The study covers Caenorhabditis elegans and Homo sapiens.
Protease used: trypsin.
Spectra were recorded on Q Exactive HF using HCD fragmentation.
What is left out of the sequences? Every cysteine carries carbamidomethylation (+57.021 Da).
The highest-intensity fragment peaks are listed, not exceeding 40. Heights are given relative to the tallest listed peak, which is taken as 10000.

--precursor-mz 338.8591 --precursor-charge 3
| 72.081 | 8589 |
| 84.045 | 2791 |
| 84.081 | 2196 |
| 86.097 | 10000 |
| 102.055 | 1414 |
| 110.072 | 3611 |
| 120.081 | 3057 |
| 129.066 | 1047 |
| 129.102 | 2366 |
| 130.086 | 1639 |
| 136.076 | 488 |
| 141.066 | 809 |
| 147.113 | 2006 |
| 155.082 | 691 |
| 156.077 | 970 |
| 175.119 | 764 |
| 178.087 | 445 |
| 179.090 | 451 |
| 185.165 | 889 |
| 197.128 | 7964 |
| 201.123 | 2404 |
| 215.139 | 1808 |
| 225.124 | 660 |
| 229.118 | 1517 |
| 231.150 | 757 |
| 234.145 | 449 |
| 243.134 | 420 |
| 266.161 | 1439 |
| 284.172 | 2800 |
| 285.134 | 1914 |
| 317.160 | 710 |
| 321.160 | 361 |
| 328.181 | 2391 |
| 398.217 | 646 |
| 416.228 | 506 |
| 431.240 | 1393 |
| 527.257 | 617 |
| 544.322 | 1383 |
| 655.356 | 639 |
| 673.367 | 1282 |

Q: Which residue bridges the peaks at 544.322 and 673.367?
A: The two peaks differ by 129.045; this matches glutamate (E), residue mass 129.043.

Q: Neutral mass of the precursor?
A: 1013.555 Da; that is (m/z − 1.00728) times 3.

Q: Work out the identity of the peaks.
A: 86.097 [imm(L/I)] | 72.081 [imm(V)] | 110.072 [imm(H)] | 120.081 [imm(F)] | 284.172 [y2] | 84.045 [imm(E-H2O)] | 201.123 [int. VE-CO] | 328.181 [y5-H2O++] | 129.102 [y1-H2O] | 84.081 [imm(K-NH3)] | 147.113 [y1] | 285.134 [int. FH] | 215.139 [a2] | 130.086 [y1-NH3] | 229.118 [int. VE] | 266.161 [y2-H2O] | 102.055 [a1] | 431.240 [y3] | 544.322 [y4] | 673.367 [y5] | 225.124 [b2-H2O] | 398.217 [int. LFH] | 655.356 [y5-H2O] | 243.134 [b2]

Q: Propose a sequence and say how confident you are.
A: ELVELFHK [99%]

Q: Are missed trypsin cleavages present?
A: Missed cleavages: none.

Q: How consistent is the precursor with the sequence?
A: The theoretical value, m/z 338.8588, yields a relative error of +0.9 ppm.

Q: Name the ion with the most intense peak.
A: You are looking at imm(L/I) at m/z 86.097, which corresponds to the immonium ion of leucine or isoleucine.

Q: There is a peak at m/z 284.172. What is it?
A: The peak at m/z 284.172 belongs to y2, i.e. the last 2 residues (HK), charge 1+.